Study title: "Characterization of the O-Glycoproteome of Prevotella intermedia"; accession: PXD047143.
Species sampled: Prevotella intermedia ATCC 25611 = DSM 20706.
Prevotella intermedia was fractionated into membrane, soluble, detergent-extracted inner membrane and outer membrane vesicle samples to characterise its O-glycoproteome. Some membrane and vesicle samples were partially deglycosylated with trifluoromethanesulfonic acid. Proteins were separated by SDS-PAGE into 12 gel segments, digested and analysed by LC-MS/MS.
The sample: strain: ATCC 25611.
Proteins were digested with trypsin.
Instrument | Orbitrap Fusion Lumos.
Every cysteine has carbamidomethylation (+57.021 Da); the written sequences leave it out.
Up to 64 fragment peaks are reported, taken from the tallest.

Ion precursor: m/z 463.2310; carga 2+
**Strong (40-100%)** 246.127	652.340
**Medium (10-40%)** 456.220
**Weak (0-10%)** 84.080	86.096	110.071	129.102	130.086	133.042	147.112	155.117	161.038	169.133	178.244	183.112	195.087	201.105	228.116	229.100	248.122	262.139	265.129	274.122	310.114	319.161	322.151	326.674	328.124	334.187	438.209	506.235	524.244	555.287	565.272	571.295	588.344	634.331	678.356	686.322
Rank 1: CIPVHGDK
Assignment confidence: 99%
Molecular formula: C39H64N12O12S
Calculated monoisotopic mass: 924.4487 Da
Explained intensity: 79%
Bonds covered: 6 of 7
Species: Prevotella intermedia
Precursor neutral mass: 924.447 Da
Termini: one end was not made by the enzyme
Ions assigned: 84.080 imm K-NH3; 86.096 imm L/I; 110.071 imm H; 129.102 y1-H2O; 130.086 y1-NH3; 133.042 a1; 147.112 y1; 195.087 internal HG; 246.127 a2; 262.139 y2; 274.122 b2; 310.114 internal HGD; 319.161 y3; 326.674 y6²⁺; 334.187 internal PVH; 438.209 y4-H2O; 456.220 y4; 506.235 internal PVHGD; 555.287 y5; 634.331 y6-H2O; 652.340 y6